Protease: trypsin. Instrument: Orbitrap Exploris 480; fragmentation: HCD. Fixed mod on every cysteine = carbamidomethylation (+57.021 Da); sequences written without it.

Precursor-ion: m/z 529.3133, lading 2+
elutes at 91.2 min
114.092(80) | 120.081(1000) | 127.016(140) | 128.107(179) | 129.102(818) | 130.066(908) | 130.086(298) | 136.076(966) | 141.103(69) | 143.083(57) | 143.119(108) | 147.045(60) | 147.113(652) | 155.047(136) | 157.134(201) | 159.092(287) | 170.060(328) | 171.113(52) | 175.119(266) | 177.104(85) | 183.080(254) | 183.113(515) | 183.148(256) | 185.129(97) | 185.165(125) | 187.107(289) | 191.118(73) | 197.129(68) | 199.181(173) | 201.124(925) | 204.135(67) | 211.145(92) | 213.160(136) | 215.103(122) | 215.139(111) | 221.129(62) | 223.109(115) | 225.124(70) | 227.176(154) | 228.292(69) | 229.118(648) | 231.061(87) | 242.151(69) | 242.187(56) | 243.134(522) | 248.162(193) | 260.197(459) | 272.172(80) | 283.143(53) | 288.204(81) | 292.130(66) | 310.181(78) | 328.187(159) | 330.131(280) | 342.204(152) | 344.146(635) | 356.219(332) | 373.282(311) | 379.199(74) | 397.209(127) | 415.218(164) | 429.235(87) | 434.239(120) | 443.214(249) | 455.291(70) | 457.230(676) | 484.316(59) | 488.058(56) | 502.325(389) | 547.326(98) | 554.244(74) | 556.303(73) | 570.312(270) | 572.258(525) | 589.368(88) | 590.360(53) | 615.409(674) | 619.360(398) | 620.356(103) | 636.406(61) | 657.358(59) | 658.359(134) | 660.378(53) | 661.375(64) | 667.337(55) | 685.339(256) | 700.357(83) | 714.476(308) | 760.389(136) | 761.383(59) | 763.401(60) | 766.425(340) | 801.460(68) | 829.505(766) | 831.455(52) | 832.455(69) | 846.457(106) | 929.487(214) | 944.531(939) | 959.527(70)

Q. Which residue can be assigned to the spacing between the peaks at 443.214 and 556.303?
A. A gap of 113.089 fits leucine or isoleucine (L/I), residue mass 113.084.

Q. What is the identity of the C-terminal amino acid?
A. Lysine, i.e. K.

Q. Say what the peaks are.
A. y1 +K = 147.113, y2 +I = 260.197, y3 +I = 373.282, y4 +E = 502.325, y5 +I = 615.409, y6 +V = 714.476, y7 +D = 829.505, y8 +D = 944.531, b2 +LD = 229.118, b3 +D = 344.146, b4 +V = 443.214, b5 +I = 556.303, b6 +E = 685.339, y1-H2O = 129.102, y1-NH3 = 130.086, y2-H2O = 242.187, y4-H2O = 484.316, b6-H2O = 667.337, a2 = 201.124, a4 = 415.218, DVI internal = 328.187, DDV internal = 330.131, VIE internal = 342.204, IEI internal = 356.219, VIEI internal = 455.291, DVIE internal = 457.230

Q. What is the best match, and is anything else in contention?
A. LDDVIEIIK
Reliability: very high

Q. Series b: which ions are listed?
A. b2, b3, b4, b5 and b6.

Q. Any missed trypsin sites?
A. Count: 0.

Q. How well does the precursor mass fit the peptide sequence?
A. Theoretical m/z = 529.3106, thus error = +5.1 ppm.

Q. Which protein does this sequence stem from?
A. type I protein arginine methyltransferase (A0A8R2ALF4), residues 120 to 128 (other genes whose proteins hold it: 1).